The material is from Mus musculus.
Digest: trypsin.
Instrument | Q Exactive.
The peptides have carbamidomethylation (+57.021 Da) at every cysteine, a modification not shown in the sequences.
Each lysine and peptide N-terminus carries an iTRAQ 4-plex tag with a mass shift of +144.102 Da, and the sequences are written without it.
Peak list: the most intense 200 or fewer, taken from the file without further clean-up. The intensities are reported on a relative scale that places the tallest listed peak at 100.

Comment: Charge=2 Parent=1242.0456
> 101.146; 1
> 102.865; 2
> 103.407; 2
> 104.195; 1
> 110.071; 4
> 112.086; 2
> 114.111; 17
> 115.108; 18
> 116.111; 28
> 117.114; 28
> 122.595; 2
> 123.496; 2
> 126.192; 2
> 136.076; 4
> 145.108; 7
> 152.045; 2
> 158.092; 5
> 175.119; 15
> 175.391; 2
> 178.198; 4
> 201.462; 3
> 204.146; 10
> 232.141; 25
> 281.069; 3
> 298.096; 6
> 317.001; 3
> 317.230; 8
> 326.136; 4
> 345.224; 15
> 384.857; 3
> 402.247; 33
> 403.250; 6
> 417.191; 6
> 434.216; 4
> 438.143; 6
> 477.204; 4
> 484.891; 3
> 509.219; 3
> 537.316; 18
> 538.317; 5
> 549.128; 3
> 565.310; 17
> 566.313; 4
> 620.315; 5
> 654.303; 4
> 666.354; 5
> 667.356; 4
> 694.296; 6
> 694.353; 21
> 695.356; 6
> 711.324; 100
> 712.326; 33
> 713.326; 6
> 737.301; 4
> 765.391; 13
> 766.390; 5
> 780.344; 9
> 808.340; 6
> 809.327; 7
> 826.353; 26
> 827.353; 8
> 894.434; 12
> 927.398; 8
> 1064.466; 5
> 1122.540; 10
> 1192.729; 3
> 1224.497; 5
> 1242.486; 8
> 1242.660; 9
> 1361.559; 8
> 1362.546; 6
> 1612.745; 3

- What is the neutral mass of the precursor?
  2482.077 Da = 2 × (m/z − 1.00728).

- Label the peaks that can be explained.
  175.119: y1 +R, 434.216: y3 +CV, 654.303: y5 +GY, 711.324: y6 +G, 826.353: y7 +N[Deamidated], 927.398: y8 +T, 1064.466: y9 +H, 1224.497: y10 +C, 1361.559: y11 +H, 232.141: b1 +S, 345.224: b2 +I, 402.247: b3 +G, 565.310: b4 +Y, 694.353: b5 +E, 765.391: b6 +A, 894.434: b7 +E, 1122.540: b9 +LD, 158.092: y1-17, 417.191: y3-17, 694.296: y6-17, 809.327: y7-17, 204.146: a1, 317.230: a2, 537.316: a4, 666.354: a5, 298.096: HC internal, 438.143: GGYC internal, 110.071: Imm-H, 112.086: Imm-R-17, 136.076: Imm-Y, 145.108: tag ion, 114.111: reporter, 115.108: reporter, 116.111: reporter, 117.114: reporter, 403.250: b3 M+1, 538.317: a4 M+1, 566.313: b4 M+1, 667.356: a5 M+1, 695.356: b5 M+1, 712.326: y6 M+1, 713.326: y6 M+2, 766.390: b6 M+1, 827.353: y7 M+1

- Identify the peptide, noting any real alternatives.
  SIGYEAELDHCHTN[Deamidated]GGYCVR - 0.99

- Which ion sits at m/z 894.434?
  The identity of the m/z 894.434 peak is b7: the first 7 residues (SIGYEAE), charge 1+.

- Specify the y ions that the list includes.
  y1, y3, y5, y6, y7, y8, y9, y10 and y11.